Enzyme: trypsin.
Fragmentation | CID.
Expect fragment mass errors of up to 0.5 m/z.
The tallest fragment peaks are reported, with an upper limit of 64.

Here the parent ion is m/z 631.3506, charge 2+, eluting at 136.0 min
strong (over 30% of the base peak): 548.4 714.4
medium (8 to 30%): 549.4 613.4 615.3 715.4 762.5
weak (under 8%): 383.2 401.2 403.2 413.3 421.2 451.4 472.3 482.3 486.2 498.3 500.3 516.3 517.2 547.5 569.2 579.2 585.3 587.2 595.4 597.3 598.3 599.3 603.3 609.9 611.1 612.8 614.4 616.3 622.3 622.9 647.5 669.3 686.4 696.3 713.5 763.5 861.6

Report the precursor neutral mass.
Evaluating 2 × (m/z − 1.00728) gives 1260.687 Da.

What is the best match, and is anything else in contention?
VEGDVDVPK[TMTpro] (almost certain, 99%)

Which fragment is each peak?
401.2 b4, 451.4 y1, 500.3 b5, 548.4 y2, 549.4 y2 13C, 597.3 b6-H2O, 598.3 b6-H2O 13C, 615.3 b6, 616.3 b6 13C, 647.5 y3, 686.4 a7, 696.3 b7-H2O, 714.4 b7, 715.4 b7 13C, 762.5 y4, 763.5 y4 13C

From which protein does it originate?
Gasdermin-A (GSDMA, Q96QA5), residues 89 to 97.